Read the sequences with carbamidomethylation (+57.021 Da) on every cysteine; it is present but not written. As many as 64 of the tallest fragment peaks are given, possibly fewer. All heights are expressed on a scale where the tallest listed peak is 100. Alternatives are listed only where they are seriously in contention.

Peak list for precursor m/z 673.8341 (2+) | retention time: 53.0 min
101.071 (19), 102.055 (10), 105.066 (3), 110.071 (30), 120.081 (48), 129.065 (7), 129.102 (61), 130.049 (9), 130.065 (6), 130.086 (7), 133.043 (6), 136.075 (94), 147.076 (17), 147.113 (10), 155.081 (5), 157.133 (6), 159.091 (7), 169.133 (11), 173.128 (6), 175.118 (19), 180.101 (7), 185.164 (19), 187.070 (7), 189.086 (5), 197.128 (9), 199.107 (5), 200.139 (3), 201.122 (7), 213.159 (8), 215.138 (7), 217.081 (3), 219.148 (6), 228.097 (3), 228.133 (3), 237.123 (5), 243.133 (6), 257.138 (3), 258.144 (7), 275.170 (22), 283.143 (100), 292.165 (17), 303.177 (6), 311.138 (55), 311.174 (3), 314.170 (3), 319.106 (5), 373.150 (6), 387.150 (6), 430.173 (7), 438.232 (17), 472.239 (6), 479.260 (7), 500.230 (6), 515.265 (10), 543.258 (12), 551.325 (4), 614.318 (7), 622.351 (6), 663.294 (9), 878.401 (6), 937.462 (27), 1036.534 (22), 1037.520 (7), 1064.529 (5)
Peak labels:
mz,ion
147.08,y1
275.17,y2
438.23,y3
551.33,y4
622.35,y5
937.46,y8
1036.53,y9
311.14,b2
129.07,y1-H2O
130.05,y1-NH3
258.14,y2-NH3
283.14,a2
187.07,internal GE
292.17,internal YK
314.17,internal EAL
387.15,internal GEEA
101.07,Q immonium
102.06,E immonium
120.08,F immonium
136.08,Y immonium
Call: YFVGEEALYKQ (prob. 99%)
PTMs: none; Elemental formula: C64H91N13O19; Error: -1.3 ppm; Matched intensity: 57%; Protein's organism: Homo sapiens; Precursor neutral mass: 1345.654 Da

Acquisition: Species sampled: Homo sapiens. The sample: material: ejaculated spermatozoa. Acquired with HCD fragmentation.